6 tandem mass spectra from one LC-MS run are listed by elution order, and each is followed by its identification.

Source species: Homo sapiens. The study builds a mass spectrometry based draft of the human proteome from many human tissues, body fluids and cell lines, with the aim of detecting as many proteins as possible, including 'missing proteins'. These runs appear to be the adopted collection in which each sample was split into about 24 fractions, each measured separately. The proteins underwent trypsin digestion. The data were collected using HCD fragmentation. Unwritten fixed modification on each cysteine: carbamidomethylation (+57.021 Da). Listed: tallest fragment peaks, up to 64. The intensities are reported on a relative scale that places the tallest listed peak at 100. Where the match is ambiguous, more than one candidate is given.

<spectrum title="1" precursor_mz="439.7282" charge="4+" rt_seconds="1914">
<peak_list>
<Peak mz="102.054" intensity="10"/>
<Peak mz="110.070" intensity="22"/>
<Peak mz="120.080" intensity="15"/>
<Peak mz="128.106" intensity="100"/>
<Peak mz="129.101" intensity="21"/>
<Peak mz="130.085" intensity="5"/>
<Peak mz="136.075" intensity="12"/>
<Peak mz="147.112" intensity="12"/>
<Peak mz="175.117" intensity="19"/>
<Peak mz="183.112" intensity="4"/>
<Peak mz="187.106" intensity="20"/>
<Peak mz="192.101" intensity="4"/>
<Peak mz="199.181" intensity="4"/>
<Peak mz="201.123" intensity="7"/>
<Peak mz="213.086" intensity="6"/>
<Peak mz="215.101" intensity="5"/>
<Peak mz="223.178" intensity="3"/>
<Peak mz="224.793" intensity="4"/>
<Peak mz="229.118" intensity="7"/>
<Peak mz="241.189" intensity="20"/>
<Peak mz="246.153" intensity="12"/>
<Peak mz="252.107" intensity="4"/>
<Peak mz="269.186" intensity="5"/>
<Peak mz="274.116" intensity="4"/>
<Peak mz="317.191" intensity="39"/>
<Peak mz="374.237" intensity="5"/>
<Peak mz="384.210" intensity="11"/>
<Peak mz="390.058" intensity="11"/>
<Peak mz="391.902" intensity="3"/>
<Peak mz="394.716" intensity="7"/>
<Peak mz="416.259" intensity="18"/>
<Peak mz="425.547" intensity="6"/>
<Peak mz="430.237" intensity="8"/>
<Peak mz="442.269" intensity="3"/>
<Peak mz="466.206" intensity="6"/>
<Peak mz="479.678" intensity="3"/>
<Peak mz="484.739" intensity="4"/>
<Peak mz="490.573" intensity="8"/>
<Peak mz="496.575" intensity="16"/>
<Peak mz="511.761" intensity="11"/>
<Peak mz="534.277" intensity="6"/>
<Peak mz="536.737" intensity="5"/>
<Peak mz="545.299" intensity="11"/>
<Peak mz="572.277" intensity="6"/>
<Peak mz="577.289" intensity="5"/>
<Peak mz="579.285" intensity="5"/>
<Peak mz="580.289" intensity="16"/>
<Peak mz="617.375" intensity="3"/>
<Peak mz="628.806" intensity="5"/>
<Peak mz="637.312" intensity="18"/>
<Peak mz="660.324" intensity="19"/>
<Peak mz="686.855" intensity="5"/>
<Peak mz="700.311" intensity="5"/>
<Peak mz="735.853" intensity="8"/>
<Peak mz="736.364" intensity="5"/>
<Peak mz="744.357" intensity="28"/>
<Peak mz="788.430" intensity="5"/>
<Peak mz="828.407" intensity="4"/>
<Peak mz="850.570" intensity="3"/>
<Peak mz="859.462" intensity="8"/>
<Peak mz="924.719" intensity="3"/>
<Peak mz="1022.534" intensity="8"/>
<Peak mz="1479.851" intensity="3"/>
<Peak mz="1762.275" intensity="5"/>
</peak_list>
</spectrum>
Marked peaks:
m/z 175.117: y(1) +R
m/z 246.153: y(2) +A
m/z 317.191: y(3) +A
m/z 416.259: y(4) +V
m/z 545.299: y(5) +E
m/z 660.324: y(6) +D
m/z 788.430: y(7) +K
m/z 394.716: y(7)++
m/z 859.462: y(8) +A
m/z 430.237: y(8)++
m/z 1022.534: y(9) +Y
m/z 511.761: y(9)++
m/z 580.289: y(10)++ +H
m/z 637.312: y(11)++ +N
m/z 686.855: y(12)++ +V
m/z 744.357: y(13)++ +D
m/z 496.575: y(13)+++
m/z 534.277: y(14)+++ +I
m/z 269.186: b(2) +[+42.0106]-LI
m/z 384.210: b(3) +D
m/z 484.739: b(8)++
m/z 628.806: y(11)-NH3++
m/z 735.853: y(13)-NH3++
m/z 128.106: a(1)
m/z 241.189: a(2)
m/z 187.106: DV-CO internal
m/z 201.123: ID-CO internal
m/z 215.101: DV internal
m/z 229.118: ID internal
m/z 252.107: NH internal
m/z 102.054: E immonium
m/z 110.070: H immonium
m/z 136.075: Y immonium
Possible identities:
- [+42.0106]-LIDVNHYAKDEVAAR [confident]
Modifications: acetylation on the N-terminus
Molecular formula: C77H122N22O25
Matched intensity: 73%
Protein match: Spectrin alpha chain, non-erythrocytic 1 (SPTAN1, Q13813)

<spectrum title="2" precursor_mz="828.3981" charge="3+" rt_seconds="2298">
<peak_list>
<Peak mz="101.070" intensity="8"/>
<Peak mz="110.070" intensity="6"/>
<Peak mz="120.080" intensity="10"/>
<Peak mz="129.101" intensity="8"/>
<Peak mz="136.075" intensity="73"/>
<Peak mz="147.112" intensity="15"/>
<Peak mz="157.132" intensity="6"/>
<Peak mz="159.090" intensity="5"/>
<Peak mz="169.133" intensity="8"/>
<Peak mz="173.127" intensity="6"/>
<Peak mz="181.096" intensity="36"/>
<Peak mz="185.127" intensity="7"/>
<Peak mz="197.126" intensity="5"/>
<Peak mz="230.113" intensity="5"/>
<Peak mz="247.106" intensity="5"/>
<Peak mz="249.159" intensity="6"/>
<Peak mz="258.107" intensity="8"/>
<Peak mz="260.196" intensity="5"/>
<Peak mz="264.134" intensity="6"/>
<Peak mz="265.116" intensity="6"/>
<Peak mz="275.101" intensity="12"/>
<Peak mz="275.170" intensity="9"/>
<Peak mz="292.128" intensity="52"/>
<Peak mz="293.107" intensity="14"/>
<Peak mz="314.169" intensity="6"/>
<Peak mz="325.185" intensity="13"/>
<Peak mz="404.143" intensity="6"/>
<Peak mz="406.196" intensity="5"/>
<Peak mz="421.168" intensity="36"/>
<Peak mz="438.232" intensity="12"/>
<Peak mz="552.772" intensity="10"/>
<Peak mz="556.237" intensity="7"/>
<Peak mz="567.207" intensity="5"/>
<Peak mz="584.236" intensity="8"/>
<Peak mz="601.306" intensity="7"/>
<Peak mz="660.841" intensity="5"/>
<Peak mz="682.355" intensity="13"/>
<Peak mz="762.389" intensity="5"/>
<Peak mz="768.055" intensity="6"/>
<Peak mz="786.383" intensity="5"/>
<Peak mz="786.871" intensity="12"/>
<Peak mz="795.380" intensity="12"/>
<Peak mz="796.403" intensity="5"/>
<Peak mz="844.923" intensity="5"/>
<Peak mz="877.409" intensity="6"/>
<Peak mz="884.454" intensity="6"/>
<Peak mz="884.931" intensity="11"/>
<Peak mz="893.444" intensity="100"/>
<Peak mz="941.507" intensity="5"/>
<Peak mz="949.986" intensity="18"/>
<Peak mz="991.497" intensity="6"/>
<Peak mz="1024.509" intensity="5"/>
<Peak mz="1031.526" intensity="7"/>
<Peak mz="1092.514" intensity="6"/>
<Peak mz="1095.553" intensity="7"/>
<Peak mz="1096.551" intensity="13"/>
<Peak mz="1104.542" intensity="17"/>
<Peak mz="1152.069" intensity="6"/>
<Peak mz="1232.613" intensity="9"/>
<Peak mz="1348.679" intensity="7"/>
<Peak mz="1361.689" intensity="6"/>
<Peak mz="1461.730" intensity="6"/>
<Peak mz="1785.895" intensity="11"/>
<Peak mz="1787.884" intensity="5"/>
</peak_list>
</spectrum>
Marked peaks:
m/z 147.112: y(1) +K
m/z 275.170: y(2) +Q
m/z 438.232: y(3) +Y
m/z 682.355: y(5) +PF
m/z 796.403: y(6) +N
m/z 1024.509: y(8) +DL
m/z 1095.553: y(9) +A
m/z 1232.613: y(10) +H
m/z 1461.730: y(13) +TGA
m/z 795.380: y(14)++ +Q
m/z 844.923: y(15)++ +V
m/z 1785.895: y(16) +P
m/z 949.986: y(17)++ +I
m/z 1031.526: y(18)++ +Y
m/z 292.128: b(2) +YQ
m/z 421.168: b(3) +E
m/z 584.236: b(4) +Y
m/z 893.444: b(7) +IPV
m/z 1104.542: b(19)++
m/z 129.101: y(1)-H2O
m/z 786.383: y(14)-H2O++
m/z 786.871: y(14)-NH3++
m/z 884.454: y(16)-H2O++
m/z 884.931: y(16)-NH3++
m/z 275.101: b(2)-NH3
m/z 404.143: b(3)-NH3
m/z 567.207: b(4)-NH3
m/z 264.134: a(2)
m/z 556.237: a(4)
m/z 169.133: PV-CO internal
m/z 197.126: PV internal
m/z 230.113: QT internal
m/z 258.107: QE internal
m/z 325.185: PVQ internal
m/z 406.196: EYI internal
m/z 101.070: Q immonium
m/z 110.070: H immonium
m/z 120.080: F immonium
m/z 136.075: Y immonium
m/z 1096.551: y(9) isotope
Possible identities:
- YQEYIPVQTGAHADLNPFYQK at M+1 [probable]
Modifications: none
Molecular formula: C115H164N28O34
Matched intensity: 76%
Protein match: ATP-dependent RNA helicase DHX29 (DHX29, Q7Z478)

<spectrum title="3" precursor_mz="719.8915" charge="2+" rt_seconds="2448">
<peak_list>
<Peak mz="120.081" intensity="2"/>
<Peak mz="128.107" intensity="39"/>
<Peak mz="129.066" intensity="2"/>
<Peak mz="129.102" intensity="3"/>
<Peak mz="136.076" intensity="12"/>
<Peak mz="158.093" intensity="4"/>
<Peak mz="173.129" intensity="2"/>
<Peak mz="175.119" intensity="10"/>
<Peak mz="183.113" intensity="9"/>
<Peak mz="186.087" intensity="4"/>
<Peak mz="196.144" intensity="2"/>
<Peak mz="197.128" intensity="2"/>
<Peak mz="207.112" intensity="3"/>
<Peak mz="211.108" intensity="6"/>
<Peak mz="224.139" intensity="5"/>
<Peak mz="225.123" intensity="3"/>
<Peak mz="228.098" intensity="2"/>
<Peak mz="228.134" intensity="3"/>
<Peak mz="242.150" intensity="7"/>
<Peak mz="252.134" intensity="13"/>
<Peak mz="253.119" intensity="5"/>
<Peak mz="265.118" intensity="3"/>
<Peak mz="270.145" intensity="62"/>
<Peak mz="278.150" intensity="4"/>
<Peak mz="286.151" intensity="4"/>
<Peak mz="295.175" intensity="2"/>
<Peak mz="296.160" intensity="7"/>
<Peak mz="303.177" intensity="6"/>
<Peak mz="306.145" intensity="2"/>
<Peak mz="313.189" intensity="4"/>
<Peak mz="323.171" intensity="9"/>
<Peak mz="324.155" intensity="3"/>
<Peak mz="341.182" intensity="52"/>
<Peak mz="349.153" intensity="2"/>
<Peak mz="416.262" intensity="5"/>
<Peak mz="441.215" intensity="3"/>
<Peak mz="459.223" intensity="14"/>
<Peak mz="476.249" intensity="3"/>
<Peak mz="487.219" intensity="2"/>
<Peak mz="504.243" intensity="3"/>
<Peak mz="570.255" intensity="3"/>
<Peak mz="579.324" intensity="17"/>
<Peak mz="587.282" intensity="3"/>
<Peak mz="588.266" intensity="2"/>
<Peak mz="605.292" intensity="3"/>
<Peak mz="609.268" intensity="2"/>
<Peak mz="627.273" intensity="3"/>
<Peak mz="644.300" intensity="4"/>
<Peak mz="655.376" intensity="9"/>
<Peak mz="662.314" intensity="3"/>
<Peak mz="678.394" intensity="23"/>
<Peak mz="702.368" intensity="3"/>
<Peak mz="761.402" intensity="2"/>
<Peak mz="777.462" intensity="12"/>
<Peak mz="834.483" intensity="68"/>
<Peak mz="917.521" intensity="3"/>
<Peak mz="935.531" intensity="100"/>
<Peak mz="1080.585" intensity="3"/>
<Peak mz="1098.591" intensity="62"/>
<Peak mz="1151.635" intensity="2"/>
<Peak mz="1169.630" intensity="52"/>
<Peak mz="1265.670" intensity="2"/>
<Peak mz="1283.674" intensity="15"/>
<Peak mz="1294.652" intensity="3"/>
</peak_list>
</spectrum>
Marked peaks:
m/z 175.119: y(1) +R
m/z 303.177: y(2) +Q
m/z 416.262: y(3) +L
m/z 579.324: y(4) +Y
m/z 678.394: y(5) +V
m/z 777.462: y(6) +V
m/z 834.483: y(7) +G
m/z 935.531: y(8) +T
m/z 1098.591: y(9) +Y
m/z 1169.630: y(10) +A
m/z 1283.674: y(11) +N
m/z 270.145: b(2) +[+42.0106]-LN
m/z 341.182: b(3) +A
m/z 504.243: b(4) +Y
m/z 605.292: b(5) +T
m/z 662.314: b(6) +G
m/z 158.093: y(1)-NH3
m/z 286.151: y(2)-NH3
m/z 917.521: y(8)-H2O
m/z 1080.585: y(9)-H2O
m/z 1265.670: y(11)-H2O
m/z 252.134: b(2)-H2O
m/z 253.119: b(2)-NH3
m/z 323.171: b(3)-H2O
m/z 324.155: b(3)-NH3
m/z 487.219: b(4)-NH3
m/z 587.282: b(5)-H2O
m/z 588.266: b(5)-NH3
m/z 644.300: b(6)-H2O
m/z 128.107: a(1)
m/z 242.150: a(2)
m/z 313.189: a(3)
m/z 476.249: a(4)
m/z 186.087: NA internal
m/z 265.118: YT internal
m/z 349.153: NAY internal
m/z 136.076: Y immonium
Possible identities:
- [+42.0106]-LNAYTGVVYLQR [confident]
Modifications: acetylation on the N-terminus
Molecular formula: C66H103N17O19
Matched intensity: 86%
Protein match: Fibulin-2 (FBLN2, P98095)

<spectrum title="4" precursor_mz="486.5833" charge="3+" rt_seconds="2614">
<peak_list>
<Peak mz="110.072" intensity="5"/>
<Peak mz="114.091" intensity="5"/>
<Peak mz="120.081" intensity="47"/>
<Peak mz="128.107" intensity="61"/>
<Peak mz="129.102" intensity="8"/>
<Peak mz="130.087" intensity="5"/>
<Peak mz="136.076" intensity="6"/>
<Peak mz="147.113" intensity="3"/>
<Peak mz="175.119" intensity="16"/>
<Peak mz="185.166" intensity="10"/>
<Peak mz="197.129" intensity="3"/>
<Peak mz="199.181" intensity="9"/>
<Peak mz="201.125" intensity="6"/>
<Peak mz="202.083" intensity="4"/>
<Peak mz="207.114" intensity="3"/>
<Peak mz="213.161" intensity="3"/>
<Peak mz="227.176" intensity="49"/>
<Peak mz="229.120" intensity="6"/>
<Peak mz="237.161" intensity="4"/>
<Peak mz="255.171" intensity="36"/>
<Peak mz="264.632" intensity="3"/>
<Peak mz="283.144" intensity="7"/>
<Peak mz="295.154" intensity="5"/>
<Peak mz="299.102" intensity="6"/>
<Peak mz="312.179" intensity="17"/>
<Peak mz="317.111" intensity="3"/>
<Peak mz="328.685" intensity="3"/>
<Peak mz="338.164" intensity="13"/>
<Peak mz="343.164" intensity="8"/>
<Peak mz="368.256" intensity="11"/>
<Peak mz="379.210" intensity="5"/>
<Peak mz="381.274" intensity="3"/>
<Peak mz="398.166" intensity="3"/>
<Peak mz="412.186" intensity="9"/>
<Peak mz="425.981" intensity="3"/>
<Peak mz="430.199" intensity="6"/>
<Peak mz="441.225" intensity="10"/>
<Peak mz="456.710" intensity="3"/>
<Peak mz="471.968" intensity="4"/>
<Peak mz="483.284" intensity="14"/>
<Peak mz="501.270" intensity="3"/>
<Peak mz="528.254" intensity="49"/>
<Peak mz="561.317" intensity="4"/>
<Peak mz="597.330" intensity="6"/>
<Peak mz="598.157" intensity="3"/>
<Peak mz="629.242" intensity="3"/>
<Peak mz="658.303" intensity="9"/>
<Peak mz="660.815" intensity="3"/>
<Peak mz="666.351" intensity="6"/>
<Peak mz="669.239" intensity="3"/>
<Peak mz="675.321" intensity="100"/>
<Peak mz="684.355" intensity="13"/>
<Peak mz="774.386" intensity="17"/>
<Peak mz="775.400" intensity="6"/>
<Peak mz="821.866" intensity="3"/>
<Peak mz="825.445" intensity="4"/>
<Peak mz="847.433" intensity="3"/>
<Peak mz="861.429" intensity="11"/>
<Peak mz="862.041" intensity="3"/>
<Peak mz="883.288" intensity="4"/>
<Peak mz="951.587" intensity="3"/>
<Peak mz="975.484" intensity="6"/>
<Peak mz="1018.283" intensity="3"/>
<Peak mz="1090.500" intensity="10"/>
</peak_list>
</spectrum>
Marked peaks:
m/z 175.119: y(1) +R
m/z 312.179: y(2) +H
m/z 441.225: y(3) +E
m/z 528.254: y(4) +S
m/z 264.632: y(4)++
m/z 675.321: y(5) +F
m/z 338.164: y(5)++
m/z 774.386: y(6) +V
m/z 861.429: y(7) +S
m/z 975.484: y(8) +N
m/z 1090.500: y(9) +D
m/z 255.171: b(2) +[+42.0106]-IV
m/z 368.256: b(3) +L
m/z 483.284: b(4) +D
m/z 597.330: b(5) +N
m/z 684.355: b(6) +S
m/z 295.154: y(2)-NH3
m/z 658.303: y(5)-NH3
m/z 237.161: b(2)-H2O
m/z 666.351: b(6)-H2O
m/z 128.107: a(1)
m/z 227.176: a(2)
m/z 185.166: VL-CO internal
m/z 201.125: LD-CO internal
m/z 202.083: NS internal
m/z 213.161: VL internal
m/z 229.120: LD internal
m/z 299.102: DNS-H2O internal
m/z 317.111: DNS internal
m/z 343.164: LDN internal
m/z 110.072: H immonium
m/z 120.081: F immonium
Possible identities:
- [+42.0106]-IVLDNSVFSEHR [confident]
Modifications: acetylation on the N-terminus
Molecular formula: C64H100N18O21
Matched intensity: 81%

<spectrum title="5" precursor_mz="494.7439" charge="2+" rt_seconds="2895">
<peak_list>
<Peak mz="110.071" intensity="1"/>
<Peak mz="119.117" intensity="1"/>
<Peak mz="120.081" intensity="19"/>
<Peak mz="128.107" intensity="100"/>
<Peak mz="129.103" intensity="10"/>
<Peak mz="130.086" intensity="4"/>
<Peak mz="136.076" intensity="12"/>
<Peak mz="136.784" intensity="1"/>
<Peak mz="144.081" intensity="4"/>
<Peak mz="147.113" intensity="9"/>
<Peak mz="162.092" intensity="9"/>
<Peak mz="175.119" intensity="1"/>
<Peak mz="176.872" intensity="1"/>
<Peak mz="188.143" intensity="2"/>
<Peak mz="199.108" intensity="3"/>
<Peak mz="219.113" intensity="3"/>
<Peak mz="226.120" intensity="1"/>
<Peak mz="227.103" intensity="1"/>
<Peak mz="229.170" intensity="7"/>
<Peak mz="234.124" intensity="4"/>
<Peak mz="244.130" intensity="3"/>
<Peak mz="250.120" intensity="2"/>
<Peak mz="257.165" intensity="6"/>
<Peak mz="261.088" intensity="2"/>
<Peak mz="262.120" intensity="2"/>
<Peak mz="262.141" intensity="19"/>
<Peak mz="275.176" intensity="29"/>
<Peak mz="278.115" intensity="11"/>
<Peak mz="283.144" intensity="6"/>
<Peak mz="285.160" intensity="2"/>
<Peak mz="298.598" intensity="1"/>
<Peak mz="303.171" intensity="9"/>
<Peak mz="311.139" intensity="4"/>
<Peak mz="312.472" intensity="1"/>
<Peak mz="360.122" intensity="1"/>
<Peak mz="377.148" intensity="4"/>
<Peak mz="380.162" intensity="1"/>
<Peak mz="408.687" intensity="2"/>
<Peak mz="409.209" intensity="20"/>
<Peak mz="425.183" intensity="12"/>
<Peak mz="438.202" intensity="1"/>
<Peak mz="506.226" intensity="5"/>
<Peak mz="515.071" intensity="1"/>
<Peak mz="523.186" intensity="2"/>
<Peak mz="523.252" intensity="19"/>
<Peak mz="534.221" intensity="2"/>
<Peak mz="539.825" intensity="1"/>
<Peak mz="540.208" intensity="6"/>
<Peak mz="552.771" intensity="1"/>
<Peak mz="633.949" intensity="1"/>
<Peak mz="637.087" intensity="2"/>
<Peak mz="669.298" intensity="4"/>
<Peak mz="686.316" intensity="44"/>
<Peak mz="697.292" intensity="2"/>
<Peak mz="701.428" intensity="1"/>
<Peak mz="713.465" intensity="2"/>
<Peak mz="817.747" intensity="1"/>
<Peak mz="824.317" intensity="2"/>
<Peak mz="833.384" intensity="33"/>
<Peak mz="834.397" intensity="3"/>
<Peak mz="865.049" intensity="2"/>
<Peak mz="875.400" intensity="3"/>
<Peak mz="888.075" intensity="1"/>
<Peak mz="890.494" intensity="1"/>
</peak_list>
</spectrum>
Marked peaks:
m/z 147.113: y(1) +K
m/z 262.141: y(2) +D
m/z 409.209: y(3) +F
m/z 523.252: y(4) +N
m/z 686.316: y(5) +Y
m/z 833.384: y(6) +F
m/z 303.171: b(2) +[+42.0106]-LF
m/z 129.103: y(1)-H2O
m/z 130.086: y(1)-NH3
m/z 244.130: y(2)-H2O
m/z 506.226: y(4)-NH3
m/z 408.687: y(6)-NH3++
m/z 285.160: b(2)-H2O
m/z 128.107: a(1)
m/z 275.176: a(2)
m/z 234.124: NF-CO internal
m/z 250.120: YN-CO internal
m/z 262.120: NF internal
m/z 278.115: YN internal
m/z 283.144: FY-CO internal
m/z 311.139: FY internal
m/z 377.148: NFD internal
m/z 425.183: FYN internal
m/z 540.208: YNFD internal
m/z 120.081: F immonium
m/z 136.076: Y immonium
Possible identities:
- [+42.0106]-LFYNFDK [confident]
Modifications: acetylation on the N-terminus
Molecular formula: C49H65N9O13
Matched intensity: 82%
Protein match: DNA mismatch repair protein Msh6 (MSH6, P52701)

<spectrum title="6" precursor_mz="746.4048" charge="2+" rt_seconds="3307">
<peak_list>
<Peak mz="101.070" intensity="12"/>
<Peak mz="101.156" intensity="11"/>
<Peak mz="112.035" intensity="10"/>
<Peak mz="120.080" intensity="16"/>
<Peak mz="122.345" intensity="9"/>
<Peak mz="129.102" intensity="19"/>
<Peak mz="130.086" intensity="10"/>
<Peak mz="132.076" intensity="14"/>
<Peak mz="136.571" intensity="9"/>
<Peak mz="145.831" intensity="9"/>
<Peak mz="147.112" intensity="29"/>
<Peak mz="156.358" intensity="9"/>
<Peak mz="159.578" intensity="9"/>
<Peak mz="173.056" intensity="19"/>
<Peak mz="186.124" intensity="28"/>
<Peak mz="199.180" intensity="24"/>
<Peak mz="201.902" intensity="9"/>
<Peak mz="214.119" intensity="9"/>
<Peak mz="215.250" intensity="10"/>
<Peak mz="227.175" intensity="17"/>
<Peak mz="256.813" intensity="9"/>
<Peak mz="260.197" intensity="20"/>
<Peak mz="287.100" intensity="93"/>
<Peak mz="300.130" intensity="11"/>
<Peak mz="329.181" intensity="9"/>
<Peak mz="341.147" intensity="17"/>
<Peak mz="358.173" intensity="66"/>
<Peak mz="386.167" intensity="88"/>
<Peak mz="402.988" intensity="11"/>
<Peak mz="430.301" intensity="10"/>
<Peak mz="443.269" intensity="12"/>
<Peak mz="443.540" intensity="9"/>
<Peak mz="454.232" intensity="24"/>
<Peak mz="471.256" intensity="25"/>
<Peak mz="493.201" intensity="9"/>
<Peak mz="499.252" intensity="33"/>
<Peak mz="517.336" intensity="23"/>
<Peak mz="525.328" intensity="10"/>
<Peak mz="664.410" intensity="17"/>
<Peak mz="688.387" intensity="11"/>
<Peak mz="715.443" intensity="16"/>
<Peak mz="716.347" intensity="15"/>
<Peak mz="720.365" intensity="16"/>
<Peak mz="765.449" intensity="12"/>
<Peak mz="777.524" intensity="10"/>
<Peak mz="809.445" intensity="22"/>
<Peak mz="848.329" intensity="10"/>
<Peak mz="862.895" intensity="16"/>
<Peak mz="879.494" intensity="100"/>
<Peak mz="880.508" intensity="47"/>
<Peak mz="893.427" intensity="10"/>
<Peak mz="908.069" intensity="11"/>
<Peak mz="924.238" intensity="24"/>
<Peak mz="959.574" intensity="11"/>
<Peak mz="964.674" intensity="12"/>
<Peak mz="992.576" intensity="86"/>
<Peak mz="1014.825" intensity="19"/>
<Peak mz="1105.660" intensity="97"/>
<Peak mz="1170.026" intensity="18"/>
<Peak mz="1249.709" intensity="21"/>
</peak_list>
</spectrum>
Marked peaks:
m/z 147.112: y(1) +K
m/z 260.197: y(2) +L
m/z 430.301: y(4) +GL
m/z 517.336: y(5) +S
m/z 664.410: y(6) +F
m/z 765.449: y(7) +T
m/z 879.494: y(8) +N
m/z 992.576: y(9) +I
m/z 1105.660: y(10) +L
m/z 173.056: b(2) +GD
m/z 287.100: b(3) +N
m/z 386.167: b(4) +V
m/z 499.252: b(5) +L
m/z 129.102: y(1)-H2O
m/z 130.086: y(1)-NH3
m/z 358.173: a(4)
m/z 471.256: a(5)
m/z 186.124: NV-CO internal
m/z 199.180: LI-CO internal
m/z 214.119: NV internal
m/z 227.175: LI internal
m/z 329.181: INT internal
m/z 120.080: F immonium
Possible identities:
- GDNVLINTFSGLLK at M+1 [probable]
Modifications: none
Molecular formula: C67H111N17O21
Matched intensity: 62%
Protein match: Mitogen-activated protein kinase kinase kinase 6 (MAP3K6, O95382)